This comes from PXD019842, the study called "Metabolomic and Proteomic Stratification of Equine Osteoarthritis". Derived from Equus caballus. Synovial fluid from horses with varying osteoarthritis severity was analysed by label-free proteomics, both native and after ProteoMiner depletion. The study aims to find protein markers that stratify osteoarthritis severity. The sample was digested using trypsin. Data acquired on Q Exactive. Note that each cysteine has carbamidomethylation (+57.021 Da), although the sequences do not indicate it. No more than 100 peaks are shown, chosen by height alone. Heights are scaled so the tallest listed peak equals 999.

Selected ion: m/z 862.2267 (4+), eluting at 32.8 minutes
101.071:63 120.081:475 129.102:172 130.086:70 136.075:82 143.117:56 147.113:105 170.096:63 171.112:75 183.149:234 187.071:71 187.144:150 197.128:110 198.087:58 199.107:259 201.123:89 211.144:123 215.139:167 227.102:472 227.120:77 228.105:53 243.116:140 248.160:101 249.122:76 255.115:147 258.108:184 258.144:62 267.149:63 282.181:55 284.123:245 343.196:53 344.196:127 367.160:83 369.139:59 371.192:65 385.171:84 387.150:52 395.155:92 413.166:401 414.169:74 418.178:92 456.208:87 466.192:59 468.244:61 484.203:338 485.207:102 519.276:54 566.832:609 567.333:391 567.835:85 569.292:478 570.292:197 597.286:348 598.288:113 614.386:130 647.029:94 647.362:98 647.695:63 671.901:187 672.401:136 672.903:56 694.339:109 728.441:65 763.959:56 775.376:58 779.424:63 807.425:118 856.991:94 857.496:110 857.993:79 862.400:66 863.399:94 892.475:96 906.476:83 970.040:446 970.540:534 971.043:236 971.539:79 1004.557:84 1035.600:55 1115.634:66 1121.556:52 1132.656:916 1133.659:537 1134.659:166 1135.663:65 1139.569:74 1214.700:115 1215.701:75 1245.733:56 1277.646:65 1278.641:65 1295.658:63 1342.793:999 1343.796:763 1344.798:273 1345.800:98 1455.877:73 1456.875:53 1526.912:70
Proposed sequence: LTFFNSTLNTVGLVPEGEALPIPGAHRPGLVTK
Probability correct: 0.99
Molecular formula: C158H253N41O45
Monoisotopic mass: 3444.8769 Da
Intensity explained: 82%
Backbone bonds with an ion: 14 of 32
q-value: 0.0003
Protein match: 10-formyltetrahydrofolate dehydrogenase (ALDH1L1, H9H007)
Location: 242-274
Protein's organism: Equus caballus
Precursor neutral mass: 3444.878 Da
Fragment ions:
  147.113 y1
  248.160 y2
  614.386 y6
  1035.600 y10
  1132.656 y11
  566.832 y11 2+
  1245.733 y12
  1342.793 y13
  671.901 y13 2+
  1455.877 y14
  728.441 y14 2+
  1526.912 y15
  763.959 y15 2+
  856.991 y17 2+
  970.040 y19 2+
  647.029 y19 3+
  215.139 b2
  1139.569 b10
  1295.658 b12
  129.102 y1-H2O
  130.086 y1-NH3
  1115.634 y11-NH3
  197.128 b2-H2O
  344.196 b3-H2O
  906.476 b8-H2O
  1121.556 b10-H2O
  1277.646 b12-H2O
  1278.641 b12-NH3
  187.144 a2
  143.117 int GL-CO
  171.112 int GL
  183.149 int LP-CO
  187.071 int EG
  199.107 int PE-CO
  201.123 int TV
  211.144 int LP
  227.102 int PE
  249.122 int TF
  258.108 int GEA
  258.144 int TVG
  282.181 int ALP
  284.123 int PEG
  371.192 int GEAL
  387.150 int EGEA
  413.166 int PEGE
  484.203 int PEGEA
  519.276 int PGAHR
  597.286 int PEGEAL
  120.081 immonium F
  228.105 int PE isotope
  414.169 int PEGE isotope
  485.207 int PEGEA isotope
  567.333 y11 2+ isotope
  567.835 y11 2+ 2nd isotope
  598.288 int PEGEAL isotope
  647.362 y19 3+ isotope
  647.695 y19 3+ 2nd isotope
  672.401 y13 2+ isotope
  672.903 y13 2+ 2nd isotope
  857.496 y17 2+ isotope
  857.993 y17 2+ 2nd isotope
  970.540 y19 2+ isotope
  971.043 y19 2+ 2nd isotope
  971.539 y19 2+ 3rd isotope
  1133.659 y11 isotope
  1134.659 y11 2nd isotope
  1135.663 y11 3rd isotope
  1343.796 y13 isotope
  1344.798 y13 2nd isotope
  1345.800 y13 3rd isotope
  1456.875 y14 isotope